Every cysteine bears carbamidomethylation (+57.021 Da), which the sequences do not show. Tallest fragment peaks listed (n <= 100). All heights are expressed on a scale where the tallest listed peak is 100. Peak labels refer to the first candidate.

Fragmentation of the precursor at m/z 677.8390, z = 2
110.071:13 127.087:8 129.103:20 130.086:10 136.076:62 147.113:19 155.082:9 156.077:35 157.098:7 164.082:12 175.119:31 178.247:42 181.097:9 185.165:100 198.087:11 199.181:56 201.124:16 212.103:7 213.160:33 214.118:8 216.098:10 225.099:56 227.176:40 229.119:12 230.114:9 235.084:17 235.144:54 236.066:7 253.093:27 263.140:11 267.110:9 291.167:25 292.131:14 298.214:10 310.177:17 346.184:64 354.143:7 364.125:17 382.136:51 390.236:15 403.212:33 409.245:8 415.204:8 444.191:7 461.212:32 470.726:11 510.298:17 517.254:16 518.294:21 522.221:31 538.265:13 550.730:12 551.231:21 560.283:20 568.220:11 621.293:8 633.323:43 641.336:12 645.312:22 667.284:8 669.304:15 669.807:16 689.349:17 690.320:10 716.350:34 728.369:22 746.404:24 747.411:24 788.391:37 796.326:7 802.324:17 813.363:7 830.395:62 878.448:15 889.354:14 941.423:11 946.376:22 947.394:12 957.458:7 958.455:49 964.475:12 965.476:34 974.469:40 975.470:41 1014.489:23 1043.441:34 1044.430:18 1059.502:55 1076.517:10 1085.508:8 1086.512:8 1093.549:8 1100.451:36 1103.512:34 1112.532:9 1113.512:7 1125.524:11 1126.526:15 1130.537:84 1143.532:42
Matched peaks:
y1 +K: 147.11
y3 +GS: 291.17
y4 +V: 390.24
y6 +GA: 518.29
y7 +N(deam): 633.32
y8 +L: 746.40
y10 +SM: 964.48
b2 +VY: 263.14
y1-H2O: 129.10
y1-NH3: 130.09
y11-NH3++: 538.27
b11-H2O: 1103.51
a2: 235.14
imm(Y): 136.08
Putative peptide: VYQSMLN(deam)GAVGSK
Certainty: fairly confident
Modified residues: deamidation on N7; Chemical formula: C58H95N15O20S; Calculated monoisotopic mass: 1353.6599 Da; Intensity explained: 16%; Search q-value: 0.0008

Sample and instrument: Species sampled: Moorella thermoacetica ATCC 39073. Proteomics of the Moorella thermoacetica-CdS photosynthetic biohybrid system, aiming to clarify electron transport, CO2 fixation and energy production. Recorded for this sample: strain: ATCC 39073. Cleavage enzyme: trypsin. Setup: Orbitrap Fusion Lumos, HCD.